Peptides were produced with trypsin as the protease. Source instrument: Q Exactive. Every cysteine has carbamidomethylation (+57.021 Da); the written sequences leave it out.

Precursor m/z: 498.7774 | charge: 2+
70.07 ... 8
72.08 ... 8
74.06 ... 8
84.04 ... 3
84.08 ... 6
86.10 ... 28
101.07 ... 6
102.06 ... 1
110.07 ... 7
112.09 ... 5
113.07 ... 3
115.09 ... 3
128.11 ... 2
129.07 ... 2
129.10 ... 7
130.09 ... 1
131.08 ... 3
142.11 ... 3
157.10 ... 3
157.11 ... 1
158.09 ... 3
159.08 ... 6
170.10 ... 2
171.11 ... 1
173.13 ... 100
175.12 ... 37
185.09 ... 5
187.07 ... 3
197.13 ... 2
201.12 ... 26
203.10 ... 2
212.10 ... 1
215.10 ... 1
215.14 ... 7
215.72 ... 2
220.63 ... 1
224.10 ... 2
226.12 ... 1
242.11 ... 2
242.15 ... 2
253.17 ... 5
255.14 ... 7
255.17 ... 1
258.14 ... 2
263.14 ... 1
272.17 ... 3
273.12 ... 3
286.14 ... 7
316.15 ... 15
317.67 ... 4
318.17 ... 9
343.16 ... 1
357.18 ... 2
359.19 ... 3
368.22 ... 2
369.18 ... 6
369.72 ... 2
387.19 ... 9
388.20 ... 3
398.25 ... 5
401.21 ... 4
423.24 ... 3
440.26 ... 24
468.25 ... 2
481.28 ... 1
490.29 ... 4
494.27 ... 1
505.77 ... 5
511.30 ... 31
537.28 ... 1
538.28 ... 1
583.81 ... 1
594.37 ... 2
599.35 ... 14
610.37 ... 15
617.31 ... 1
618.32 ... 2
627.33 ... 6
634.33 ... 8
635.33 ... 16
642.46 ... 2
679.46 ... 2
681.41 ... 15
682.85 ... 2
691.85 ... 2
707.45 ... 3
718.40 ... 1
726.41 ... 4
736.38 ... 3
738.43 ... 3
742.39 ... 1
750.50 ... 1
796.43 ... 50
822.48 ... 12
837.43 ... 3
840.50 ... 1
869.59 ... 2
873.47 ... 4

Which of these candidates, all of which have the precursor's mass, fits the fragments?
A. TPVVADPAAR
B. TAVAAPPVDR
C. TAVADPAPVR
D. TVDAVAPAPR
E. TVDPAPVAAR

D

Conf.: 99%
Marked peaks:
70.07  Imm-P
72.08  Imm-V
74.06  a1
112.09  Imm-R-NH3
157.11  y1-H2O
158.09  y1-NH3
159.08  int. DA-CO
171.11  int. AV
173.13  a2
175.12  y1
187.07  int. DA
201.12  b2
215.10  int. VD
255.14  y2-NH3
272.17  y2
286.14  int. VDA
316.15  b3
357.18  int. DAVA
359.19  a4
369.18  b4-H2O
387.19  b4
423.24  y4-NH3
440.26  y4
468.25  b5-H2O
494.27  y5-NH3
511.30  y5
610.37  y6
681.41  y7
796.43  y8
Probably mixed in: GAIRPVIDR/2 at m/z 498.80, with b2 129.07, b3 242.15, b4 398.25, b6 594.37, y5 599.35, b8 822.48